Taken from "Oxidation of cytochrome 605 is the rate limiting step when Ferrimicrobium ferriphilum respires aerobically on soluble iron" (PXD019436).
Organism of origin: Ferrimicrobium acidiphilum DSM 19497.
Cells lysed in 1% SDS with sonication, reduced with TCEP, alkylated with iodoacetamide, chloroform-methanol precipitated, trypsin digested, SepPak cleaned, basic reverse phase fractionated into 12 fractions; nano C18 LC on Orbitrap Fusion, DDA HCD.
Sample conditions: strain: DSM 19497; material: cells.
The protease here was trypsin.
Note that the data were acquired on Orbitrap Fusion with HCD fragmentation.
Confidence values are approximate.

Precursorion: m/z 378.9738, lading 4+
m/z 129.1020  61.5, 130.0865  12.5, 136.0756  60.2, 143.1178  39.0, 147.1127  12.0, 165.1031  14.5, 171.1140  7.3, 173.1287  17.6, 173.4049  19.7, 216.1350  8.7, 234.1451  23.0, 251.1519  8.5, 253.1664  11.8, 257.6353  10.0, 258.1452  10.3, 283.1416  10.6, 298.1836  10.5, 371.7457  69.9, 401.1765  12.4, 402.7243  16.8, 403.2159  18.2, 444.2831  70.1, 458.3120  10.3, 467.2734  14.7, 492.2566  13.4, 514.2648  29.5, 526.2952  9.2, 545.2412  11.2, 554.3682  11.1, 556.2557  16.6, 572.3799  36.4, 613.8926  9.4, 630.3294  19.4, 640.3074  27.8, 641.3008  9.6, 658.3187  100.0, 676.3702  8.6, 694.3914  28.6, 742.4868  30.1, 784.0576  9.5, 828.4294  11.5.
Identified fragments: 147.1127 (y1), 234.1451 (y2), 444.2831 (y4), 572.3799 (y5), 742.4868 (y7), 371.7457 (y7^2+), 467.2734 (y13^3+), 514.2648 (b4), 257.6353 (b4^2+), 658.3187 (b6), 828.4294 (b8), 129.1020 (y1-18), 130.0865 (y1-17), 216.1350 (y2-18), 554.3682 (y5-18), 253.1664 (b2-17), 640.3074 (b6-18), 641.3008 (b6-17), 526.2952 (b10-18^2+), 143.1178 (internal GI-28), 171.1140 (internal GI), 258.1452 (internal SGI)
Sequences that fit:
1. IREDSGIGIKPISK	very strong
Molecular formula: C66H117N19O21 | Precursor error: -0.7 ppm | Backbone bonds with an ion: 9 of 13 | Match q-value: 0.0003 | Protein match: Isocitrate dehydrogenase [NADP] (icd2, A0A0D8FUQ2) | Residues: 174-187 | Species: Ferrimicrobium acidiphilum | Order taken from the database: R2-D4, S5-G6, P11-I12